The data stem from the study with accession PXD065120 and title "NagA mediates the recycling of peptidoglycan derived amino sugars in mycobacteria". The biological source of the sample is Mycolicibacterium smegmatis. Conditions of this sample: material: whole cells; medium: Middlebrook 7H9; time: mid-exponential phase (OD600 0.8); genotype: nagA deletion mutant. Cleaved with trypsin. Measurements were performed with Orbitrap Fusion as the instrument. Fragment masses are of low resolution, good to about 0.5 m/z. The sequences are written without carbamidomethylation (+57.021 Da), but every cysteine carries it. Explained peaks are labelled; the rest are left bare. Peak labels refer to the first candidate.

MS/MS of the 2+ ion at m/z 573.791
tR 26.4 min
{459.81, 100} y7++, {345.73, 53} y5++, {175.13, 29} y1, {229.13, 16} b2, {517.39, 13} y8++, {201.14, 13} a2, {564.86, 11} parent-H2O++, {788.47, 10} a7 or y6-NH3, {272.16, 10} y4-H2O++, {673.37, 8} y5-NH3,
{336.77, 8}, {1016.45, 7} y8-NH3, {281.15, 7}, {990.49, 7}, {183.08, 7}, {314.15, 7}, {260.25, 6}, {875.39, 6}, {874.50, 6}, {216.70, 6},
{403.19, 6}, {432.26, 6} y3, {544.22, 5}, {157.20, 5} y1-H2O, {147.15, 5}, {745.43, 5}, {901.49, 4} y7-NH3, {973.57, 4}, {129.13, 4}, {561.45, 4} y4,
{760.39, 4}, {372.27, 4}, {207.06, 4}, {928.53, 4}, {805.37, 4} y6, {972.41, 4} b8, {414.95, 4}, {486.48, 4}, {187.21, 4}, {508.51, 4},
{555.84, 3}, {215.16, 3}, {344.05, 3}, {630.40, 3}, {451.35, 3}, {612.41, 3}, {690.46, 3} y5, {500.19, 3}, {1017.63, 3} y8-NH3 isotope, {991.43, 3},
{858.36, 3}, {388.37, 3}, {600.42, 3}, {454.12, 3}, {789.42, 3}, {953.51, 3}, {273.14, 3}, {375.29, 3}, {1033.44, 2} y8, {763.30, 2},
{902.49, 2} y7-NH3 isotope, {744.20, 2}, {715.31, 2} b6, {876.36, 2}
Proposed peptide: LDLDEETRR
ID confidence: 99%
Modifications: none
Elemental formula: C46H79N15O19
Monoisotopic mass: 1145.5677 Da
Explained intensity: 64%
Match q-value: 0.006
Observed mass: 1145.567 Da
Residues whose order the peaks leave open: T7-R8